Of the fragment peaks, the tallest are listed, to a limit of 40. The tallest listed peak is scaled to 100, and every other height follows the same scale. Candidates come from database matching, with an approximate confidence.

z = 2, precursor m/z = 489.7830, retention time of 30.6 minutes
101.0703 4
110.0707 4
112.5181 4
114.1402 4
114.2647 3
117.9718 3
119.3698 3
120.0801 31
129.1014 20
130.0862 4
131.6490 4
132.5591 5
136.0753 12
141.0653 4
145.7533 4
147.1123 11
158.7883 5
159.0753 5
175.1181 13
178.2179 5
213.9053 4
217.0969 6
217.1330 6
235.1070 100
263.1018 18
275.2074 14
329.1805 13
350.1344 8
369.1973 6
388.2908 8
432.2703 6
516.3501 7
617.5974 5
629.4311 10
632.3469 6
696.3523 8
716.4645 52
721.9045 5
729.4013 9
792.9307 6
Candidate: DFSLQIKK - near certain, 99%
Modified residues: none
Mass error: -3.2 ppm
Bonds covered: 7 of 7
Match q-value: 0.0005
Protein match: ABC transporter related (Fjoh_0115, A5FNR8)
Protein positions: 388-395
Measured neutral mass: 977.551 Da
Annotation:
101.0703 → immonium Q
120.0801 → immonium F
129.1014 → y1-H2O
130.0862 → y1-NH3
147.1123 → y1
235.1070 → a2
263.1018 → b2
275.2074 → y2
329.1805 → SLQ internal
350.1344 → b3
388.2908 → y3
432.2703 → y7²⁺
516.3501 → y4
629.4311 → y5
716.4645 → y6

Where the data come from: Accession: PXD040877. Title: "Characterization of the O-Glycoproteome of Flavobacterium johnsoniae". This sample is of Flavobacterium johnsoniae UW101 origin. Recorded for this sample: strain: UW101; extract: SDS-PAGE gel bands, trypsin digest. The enzyme used for digestion was trypsin. Source instrument: Orbitrap Fusion Lumos.